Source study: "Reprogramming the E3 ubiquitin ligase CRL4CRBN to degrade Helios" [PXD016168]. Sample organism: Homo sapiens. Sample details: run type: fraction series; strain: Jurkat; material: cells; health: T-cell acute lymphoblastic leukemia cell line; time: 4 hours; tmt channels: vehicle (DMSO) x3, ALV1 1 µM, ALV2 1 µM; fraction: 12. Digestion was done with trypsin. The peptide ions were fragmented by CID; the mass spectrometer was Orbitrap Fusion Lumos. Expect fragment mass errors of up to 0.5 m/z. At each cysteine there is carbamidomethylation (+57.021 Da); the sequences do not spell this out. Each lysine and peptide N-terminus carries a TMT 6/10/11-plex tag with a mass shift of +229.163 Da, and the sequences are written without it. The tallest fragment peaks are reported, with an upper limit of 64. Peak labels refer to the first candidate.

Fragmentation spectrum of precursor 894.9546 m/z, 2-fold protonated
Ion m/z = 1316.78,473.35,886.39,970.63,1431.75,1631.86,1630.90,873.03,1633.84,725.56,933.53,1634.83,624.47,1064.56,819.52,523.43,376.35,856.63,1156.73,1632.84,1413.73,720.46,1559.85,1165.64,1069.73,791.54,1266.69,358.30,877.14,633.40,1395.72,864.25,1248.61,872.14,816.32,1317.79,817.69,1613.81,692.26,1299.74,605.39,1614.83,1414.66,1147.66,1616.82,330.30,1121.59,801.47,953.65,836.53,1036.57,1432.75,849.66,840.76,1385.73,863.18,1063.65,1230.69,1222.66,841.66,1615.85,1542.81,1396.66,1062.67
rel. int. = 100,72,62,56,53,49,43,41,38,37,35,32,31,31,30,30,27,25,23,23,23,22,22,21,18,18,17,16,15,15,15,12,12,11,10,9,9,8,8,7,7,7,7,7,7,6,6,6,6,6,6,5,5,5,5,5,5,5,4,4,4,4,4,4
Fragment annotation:
m/z 376.35: y1
m/z 523.43: y2
m/z 624.47: y3
m/z 725.56: y4
m/z 856.63: y5
m/z 970.63: y6
m/z 1069.73: y7
m/z 1156.73: y8
m/z 1316.78: y9
m/z 1431.75: y10
m/z 358.30: b1
m/z 473.35: b2
m/z 633.40: b3
m/z 720.46: b4
m/z 819.52: b5
m/z 933.53: b6
m/z 1064.56: b7
m/z 1165.64: b8
m/z 1266.69: b9
m/z 1413.73: b10
m/z 953.65: y6-NH3
m/z 1299.74: y9-NH3
m/z 801.47: b5-H2O
m/z 1147.66: b8-H2O
m/z 1248.61: b9-H2O
m/z 1395.72: b10-H2O
m/z 330.30: a1
m/z 605.39: a3
m/z 791.54: a5
m/z 1036.57: a7
m/z 1385.73: a10
m/z 886.39: parent-H2O^2+
m/z 1317.79: y9 isotope
m/z 1432.75: y10 isotope
First choice: QDCSVNMTTFK
Confidence: firm, 99%
Mods: only the fixed ones
Molecular formula: C70[13C]8H127N17[15N]2O24S2
Calculated mass: 1787.8952 Da
Intensity explained: 68%
Bond coverage: 10 of 10
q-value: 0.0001
Protein's organism: Homo sapiens
Neutral mass: 1787.895 Da